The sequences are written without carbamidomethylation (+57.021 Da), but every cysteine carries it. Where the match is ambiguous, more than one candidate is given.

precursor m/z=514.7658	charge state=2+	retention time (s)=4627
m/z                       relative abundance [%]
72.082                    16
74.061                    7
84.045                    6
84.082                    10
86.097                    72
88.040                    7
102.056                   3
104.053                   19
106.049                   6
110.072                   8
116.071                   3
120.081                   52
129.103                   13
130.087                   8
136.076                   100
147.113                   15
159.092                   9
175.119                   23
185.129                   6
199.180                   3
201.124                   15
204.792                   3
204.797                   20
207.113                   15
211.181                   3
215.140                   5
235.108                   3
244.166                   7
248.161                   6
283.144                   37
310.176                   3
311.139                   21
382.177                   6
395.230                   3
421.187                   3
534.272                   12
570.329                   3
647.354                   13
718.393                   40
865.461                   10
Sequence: YFAILMDR
ID confidence: 99%
Modified residues: none
Elemental formula: C48H73N11O12S
Precursor mass error: +0.9 ppm
Backbone bonds with an ion: 6 of 7
Precursor neutral mass: 1027.517 Da
Order not shown by the fragments: M6-D7
Peak assignments: {"immonium L/I": 86.097, "immonium D": 88.040, "immonium M": 104.053, "immonium F": 120.081, "immonium Y": 136.076, "y1": 175.119, "internal-AI": 185.129, "a2": 283.144, "b2": 311.139, "b3": 382.177, "y3": 421.187, "y4": 534.272, "y5": 647.354, "y6": 718.393, "y7": 865.461}

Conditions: The proteins underwent trypsin digestion. Data were collected on Q Exactive.